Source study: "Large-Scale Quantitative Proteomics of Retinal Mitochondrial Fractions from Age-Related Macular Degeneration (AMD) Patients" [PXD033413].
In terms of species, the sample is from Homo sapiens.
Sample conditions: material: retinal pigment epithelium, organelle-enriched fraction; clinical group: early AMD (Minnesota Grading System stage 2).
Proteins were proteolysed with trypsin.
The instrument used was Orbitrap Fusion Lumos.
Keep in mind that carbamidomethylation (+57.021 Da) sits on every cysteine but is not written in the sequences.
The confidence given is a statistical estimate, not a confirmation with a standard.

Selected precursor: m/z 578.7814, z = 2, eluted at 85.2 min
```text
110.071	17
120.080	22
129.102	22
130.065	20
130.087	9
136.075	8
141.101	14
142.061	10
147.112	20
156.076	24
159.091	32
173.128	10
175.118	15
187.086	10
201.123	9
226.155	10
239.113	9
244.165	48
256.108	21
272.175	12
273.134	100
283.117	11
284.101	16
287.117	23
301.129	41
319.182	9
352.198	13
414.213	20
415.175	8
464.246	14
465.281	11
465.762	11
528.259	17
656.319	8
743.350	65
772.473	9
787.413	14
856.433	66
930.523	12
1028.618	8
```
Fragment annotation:
ion	m/z
y1	156.076
y2	287.117
y3	415.175
y4	528.259
y5	656.319
y6	743.350
y7	856.433
b2	301.129
b3	414.213
b2-H2O	283.117
b2-NH3	284.101
a2	273.134
internal IS-CO	173.128
internal IS	201.123
imm. H	110.071
imm. W	159.091
Candidate peptides: {"NWISQLQMH": "99%"}
Modified residues: none | Elemental formula: C51H77N15O14S | Calculated monoisotopic mass: 1155.5495 Da | Matched intensity: 57% | From protein: Ras-related protein Rab-27A (RAB27A, P51159) | Location: 112-120 | Order taken from the database: N1-W2